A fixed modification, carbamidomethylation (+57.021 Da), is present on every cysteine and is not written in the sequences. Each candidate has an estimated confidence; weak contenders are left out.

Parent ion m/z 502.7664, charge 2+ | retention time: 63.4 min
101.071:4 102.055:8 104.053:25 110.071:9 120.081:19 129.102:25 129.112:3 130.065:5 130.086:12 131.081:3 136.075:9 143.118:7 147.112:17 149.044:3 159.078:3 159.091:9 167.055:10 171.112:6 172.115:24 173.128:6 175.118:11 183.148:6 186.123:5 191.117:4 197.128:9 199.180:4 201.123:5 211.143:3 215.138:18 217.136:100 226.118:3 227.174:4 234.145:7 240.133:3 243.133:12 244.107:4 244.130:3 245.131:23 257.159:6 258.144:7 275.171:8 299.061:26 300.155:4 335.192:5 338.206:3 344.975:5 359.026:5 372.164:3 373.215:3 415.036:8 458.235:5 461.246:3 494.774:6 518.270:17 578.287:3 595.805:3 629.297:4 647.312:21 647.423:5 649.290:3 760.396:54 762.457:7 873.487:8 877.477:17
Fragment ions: {"a2": 217.136, "y6": 760.396, "y1-H2O": 129.102, "immonium M": 104.053, "b2": 245.131, "y5": 647.312, "internal IE-CO": 215.138, "y4": 518.270, "y1": 147.112, "internal IE": 243.133, "y1-NH3": 130.086, "immonium W": 159.091, "immonium E": 102.055, "y2": 275.171, "y7": 873.487, "y2-NH3": 258.144, "y2-H2O": 257.159, "internal GW": 244.107, "immonium Q": 101.071, "internal IEG": 300.155, "internal II-CO": 199.180, "y5-H2O": 629.297, "internal II": 227.174, "y3": 461.246, "internal GWQ": 372.164}
Plausible peptides:
#1 MIIEGWQK	0.99
Mods: none; Molecular formula: C46H73N11O12S; Theoretical neutral mass: 1003.5161 Da; Residues the ladder does not order: none

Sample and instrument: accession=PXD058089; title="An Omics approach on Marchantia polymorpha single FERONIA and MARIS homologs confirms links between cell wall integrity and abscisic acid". In terms of species, the sample is from Marchantia polymorpha. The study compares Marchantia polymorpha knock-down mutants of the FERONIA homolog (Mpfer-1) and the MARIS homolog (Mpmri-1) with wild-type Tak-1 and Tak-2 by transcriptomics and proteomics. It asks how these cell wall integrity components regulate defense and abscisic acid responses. Sample conditions: run type: fraction series; material: thallus with rhizoids; pooled conditions: Tak-1, Tak-2, Mpfer-1, Mpmri-1; extract: strong cation exchange fractionation; fraction: SCX fraction 8. Cleavage enzyme: trypsin. Data were collected with HCD fragmentation on Q Exactive Plus.